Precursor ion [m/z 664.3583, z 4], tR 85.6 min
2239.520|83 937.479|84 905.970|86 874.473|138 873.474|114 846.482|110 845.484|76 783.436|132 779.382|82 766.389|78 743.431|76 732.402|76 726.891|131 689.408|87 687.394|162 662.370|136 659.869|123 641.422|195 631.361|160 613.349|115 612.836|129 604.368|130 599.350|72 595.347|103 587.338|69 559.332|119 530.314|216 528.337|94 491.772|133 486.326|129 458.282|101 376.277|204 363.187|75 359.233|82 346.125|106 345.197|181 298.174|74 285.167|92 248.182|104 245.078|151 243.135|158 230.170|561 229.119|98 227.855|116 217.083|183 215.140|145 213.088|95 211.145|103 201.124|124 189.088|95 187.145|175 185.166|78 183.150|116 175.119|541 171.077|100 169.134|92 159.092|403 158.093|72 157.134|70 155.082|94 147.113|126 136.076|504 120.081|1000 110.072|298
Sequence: DGK(+229.16)TLTDELEVIEGMK(+229.16)FDR, probability 99%
Monoisotopic mass: 2653.4039 Da
Mass error: +0.1 ppm
Share of listed intensity explained: 34%
Protein match: Heat shock protein 60A (Hsp60A, O02649)
Position in protein: 199-217
Protein's organism: Drosophila melanogaster
Observed mass: 2653.404 Da
Order not fixed by the main ion series: D1-K3, L5-E8, I12-E13, G14-D18
Fragment ions: imm. F 120.081 | intact tag 230.170 | y1 175.119 | b3 530.314 | b4 631.361 | y9(2+) 662.370 | y6(2+) 491.772 | y11(2+) 783.436 | y10(2+) 726.891 | y8(2+) 612.836 | b4-18 613.349 | int(TDE) 346.125 | y1-17 158.093

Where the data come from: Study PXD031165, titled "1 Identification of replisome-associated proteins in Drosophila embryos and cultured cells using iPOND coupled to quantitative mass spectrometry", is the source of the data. Sample species: Drosophila melanogaster. Experimental condition: extract: iPOND streptavidin pull-down of EdU-labelled nascent chromatin; multiplexed conditions: EdU pulse and thymidine chase replicates. Cleaved with trypsin. Fragmentation technique: HCD.